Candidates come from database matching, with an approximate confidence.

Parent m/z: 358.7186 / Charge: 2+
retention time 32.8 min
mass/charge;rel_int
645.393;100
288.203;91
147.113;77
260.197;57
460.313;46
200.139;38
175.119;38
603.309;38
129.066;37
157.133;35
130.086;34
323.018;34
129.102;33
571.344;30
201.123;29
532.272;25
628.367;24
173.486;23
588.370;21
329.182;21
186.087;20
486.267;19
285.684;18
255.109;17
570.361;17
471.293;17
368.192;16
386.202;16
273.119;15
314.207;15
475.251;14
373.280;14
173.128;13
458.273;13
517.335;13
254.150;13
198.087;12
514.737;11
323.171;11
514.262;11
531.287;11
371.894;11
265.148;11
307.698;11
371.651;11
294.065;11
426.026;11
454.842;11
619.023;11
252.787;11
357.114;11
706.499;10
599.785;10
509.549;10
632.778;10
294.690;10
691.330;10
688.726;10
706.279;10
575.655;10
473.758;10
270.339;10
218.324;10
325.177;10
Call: AGQSLLK (prob. 0.99)
Molecular formula: C31H57N9O10 | Error: -0.3 ppm | Cleavages seen: 6 of 6 | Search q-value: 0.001 | Observed mass: 715.423 Da | Residues the ladder does not order: none
Peak identities: 147.113: y1 +K, 260.197: y2 +L, 373.280: y3 +L, 460.313: y4 +S, 588.370: y5 +Q, 294.690: y5(2+), 645.393: y6 +G, 129.066: b2 +AG, 129.102: y1-H2O, 130.086: y1-NH3, 570.361: y5-H2O, 571.344: y5-NH3, 285.684: y5-H2O(2+), 628.367: y6-NH3, 255.109: int. GQS-H2O, 273.119: int. GQS, 314.207: int. SLL, 329.182: int. QSL, 386.202: int. GQSL

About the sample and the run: This one is from Chlamydomonas reinhardtii. The sample: material: soluble secretome of mating gametes; extract: SDS-PAGE gel slice, tryptic digest. Proteins were subjected to digestion with trypsin. The experiment used Orbitrap Fusion as its mass spectrometer.